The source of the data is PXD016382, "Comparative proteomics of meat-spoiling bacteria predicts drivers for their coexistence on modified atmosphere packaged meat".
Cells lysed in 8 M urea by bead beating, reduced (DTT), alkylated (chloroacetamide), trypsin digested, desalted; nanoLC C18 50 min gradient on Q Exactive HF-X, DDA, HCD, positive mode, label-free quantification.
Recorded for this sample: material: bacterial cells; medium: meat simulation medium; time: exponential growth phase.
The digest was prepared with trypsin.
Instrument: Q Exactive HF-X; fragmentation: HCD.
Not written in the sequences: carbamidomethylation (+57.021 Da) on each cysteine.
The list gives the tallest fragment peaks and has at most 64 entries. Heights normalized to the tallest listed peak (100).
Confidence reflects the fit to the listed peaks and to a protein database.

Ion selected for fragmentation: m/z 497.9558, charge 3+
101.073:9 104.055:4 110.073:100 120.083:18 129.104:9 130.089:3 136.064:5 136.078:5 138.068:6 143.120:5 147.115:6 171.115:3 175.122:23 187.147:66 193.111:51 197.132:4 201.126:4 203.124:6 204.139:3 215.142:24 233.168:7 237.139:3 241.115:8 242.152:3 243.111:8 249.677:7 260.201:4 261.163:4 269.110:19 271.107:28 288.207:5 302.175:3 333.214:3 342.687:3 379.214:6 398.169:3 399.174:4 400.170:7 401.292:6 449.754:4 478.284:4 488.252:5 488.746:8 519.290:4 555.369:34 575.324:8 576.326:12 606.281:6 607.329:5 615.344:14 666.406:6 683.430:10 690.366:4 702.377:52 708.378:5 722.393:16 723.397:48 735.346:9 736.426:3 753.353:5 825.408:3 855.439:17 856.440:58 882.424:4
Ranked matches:
#1 IQHVETTQGPLLR | 0.99
Monoisotopic mass: 1490.8205 Da
Explained intensity: 27%
Backbone bonds with an ion: 11 of 12
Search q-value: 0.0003
Peak annotations: 110.073 = imm H, 555.369 = y5+, 175.122 = y1+, 683.430 = y6+, 101.073 = imm Q, 249.677 = y4++, 379.214 = b3+, 666.406 = y6-NH3+, 401.292 = y3+, 288.207 = y2+, 607.329 = b5+, 708.378 = b6+, 690.366 = b6-H2O+, 478.284 = b4+, 242.152 = b2+